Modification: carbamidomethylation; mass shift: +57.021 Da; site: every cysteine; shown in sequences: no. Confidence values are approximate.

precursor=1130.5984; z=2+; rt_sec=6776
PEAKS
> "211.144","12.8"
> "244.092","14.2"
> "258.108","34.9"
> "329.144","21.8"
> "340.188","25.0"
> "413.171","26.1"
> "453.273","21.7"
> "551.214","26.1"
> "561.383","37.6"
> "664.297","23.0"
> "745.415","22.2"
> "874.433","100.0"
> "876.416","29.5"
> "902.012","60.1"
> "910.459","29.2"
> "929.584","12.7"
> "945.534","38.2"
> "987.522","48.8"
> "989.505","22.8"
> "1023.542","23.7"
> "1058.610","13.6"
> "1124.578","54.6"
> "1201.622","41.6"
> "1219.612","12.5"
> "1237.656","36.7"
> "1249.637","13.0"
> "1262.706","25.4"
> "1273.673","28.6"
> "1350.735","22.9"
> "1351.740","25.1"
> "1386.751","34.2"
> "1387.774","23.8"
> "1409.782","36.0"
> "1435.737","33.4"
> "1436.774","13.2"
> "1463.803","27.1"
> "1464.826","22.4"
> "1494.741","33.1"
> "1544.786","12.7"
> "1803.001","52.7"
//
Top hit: AADAEPLEIILHLPLLCEDK
How sure: secure, 99%
Other contenders: none found
Modifications: only the fixed ones
Formula: C101H166N24O32S
Calculated mass: 2259.1821 Da
Share of listed intensity explained: 59%
Bond coverage: 11 of 19
Protein: NHP2-like protein 1 (SNU13, P55769)
Position in protein: 57-76
Organism: Homo sapiens
Measured neutral mass: 2259.182 Da
Annotation: 551.214: y4; 664.297: y5; 874.433: y7; 987.522: y8; 1124.578: y9; 1237.656: y10; 1350.735: y11; 1463.803: y12; 1803.001: y15; 902.012: y15^2; 258.108: b3; 329.144: b4; 910.459: b9; 1023.542: b10; 1273.673: b12; 1386.751: b13; 211.144: int. PL; 340.188: int. EPL; 453.273: int. PLEI; 1351.740: y11 iso1

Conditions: The material is from Homo sapiens. Sample conditions: strain: NB4; material: cells; medium: RPMI-1640; method: label-free nanoLC-MS/MS, Q Exactive, Top10 HCD. The peptide ions were fragmented by HCD.